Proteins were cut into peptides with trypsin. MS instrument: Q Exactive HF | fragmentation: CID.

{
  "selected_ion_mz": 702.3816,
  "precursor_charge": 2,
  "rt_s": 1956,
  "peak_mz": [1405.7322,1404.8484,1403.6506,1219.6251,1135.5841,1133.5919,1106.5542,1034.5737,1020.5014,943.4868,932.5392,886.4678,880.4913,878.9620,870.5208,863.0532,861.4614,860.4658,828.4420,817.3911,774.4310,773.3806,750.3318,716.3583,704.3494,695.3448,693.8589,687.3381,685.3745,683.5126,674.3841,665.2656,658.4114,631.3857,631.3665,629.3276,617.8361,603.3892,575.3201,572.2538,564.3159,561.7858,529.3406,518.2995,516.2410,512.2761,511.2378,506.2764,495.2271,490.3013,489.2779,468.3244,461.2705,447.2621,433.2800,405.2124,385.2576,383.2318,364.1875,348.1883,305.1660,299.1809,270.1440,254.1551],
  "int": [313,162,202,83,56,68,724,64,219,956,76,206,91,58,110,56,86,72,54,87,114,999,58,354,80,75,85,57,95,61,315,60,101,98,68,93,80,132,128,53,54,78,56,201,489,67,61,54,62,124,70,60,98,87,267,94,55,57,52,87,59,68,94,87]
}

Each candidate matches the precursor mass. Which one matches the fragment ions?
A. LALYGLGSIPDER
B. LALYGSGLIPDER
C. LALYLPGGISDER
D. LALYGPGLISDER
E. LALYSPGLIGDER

The answer is A.

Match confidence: firm
Peak assignments: int ALYG 405.2124; a4 433.2800; int LYGL 447.2621; b4 461.2705; a5 490.3013; y4 516.2410; b5 518.2995; a6 603.3892; y5 629.3276; b6 631.3857; parent-NH3++ 693.8589; y6 716.3583; y7 773.3806; b9-H2O 870.5208; y8 886.4678; y9 943.4868; y10 1106.5542; y11 1219.6251